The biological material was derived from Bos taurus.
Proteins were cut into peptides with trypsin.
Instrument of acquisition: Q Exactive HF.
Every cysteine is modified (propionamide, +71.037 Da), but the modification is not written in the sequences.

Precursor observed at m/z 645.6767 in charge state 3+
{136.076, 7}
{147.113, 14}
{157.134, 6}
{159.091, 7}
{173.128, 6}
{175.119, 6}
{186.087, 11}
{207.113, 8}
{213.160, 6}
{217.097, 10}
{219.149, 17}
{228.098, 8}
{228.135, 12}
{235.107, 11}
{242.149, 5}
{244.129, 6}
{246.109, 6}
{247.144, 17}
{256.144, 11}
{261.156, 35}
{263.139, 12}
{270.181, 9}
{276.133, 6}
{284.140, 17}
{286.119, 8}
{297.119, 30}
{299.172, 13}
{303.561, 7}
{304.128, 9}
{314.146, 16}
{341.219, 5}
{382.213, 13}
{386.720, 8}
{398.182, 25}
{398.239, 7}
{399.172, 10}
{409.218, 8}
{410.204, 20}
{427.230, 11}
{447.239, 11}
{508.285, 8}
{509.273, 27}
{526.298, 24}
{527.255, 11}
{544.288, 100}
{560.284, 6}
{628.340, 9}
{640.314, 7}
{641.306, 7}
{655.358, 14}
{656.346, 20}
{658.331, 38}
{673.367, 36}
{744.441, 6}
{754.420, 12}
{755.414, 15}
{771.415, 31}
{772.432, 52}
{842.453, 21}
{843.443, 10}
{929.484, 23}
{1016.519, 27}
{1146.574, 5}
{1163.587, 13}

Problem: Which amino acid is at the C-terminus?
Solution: The residue is lysine (K).

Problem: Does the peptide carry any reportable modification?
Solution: No, none to report.

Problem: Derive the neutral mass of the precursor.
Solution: 1934.008 Da, which is the difference m/z − 1.00728 multiplied by 3.

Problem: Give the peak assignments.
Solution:
- y1, 147.113
- y2, 261.156
- y3, 447.239
- y4, 544.288
- y5, 658.331
- y6, 771.415
- y7, 842.453
- y8, 929.484
- y9, 1016.519
- y10, 1163.587
- b2, 186.087
- b3, 314.146
- b4, 427.230
- b5, 526.298
- b6, 673.367
- b7, 772.432
- y2-NH3, 244.129
- y5-NH3, 641.306
- b3-NH3, 297.119
- b4-H2O, 409.218
- b4-NH3, 410.204
- b5-H2O, 508.285
- b5-NH3, 509.273
- b6-H2O, 655.358
- b6-NH3, 656.346
- b7-H2O, 754.420
- b7-NH3, 755.414
- a7, 744.441
- int. FS-CO, 207.113
- int. IV, 213.160
- int. FS-H2O, 217.097
- int. VF-CO, 219.149
- int. SSA-H2O, 228.098
- int. LN, 228.135
- int. FS, 235.107
- int. QI, 242.149
- int. SSA, 246.109
- int. VF, 247.144
- int. PW-CO, 256.144
- int. PW, 284.140
- int. GQI, 299.172
- int. QIV, 341.219
- int. NPW, 398.182
- int. GQIV, 398.239
- imm(W), 159.091

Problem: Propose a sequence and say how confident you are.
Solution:
1. QGQIVFVFSSALNPWNK 99%

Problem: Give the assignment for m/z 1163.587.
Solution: The peak at m/z 1163.587 is the ion y10, which here means the last 10 residues (FSSALNPWNK), charge 1+.

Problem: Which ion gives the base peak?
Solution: For m/z 544.288, the assignment is y4: the last 4 residues (PWNK), charge 1+.

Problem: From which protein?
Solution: 4-hydroxyphenylpyruvate dioxygenase (HPD, Q5EA20), residues 64 to 80.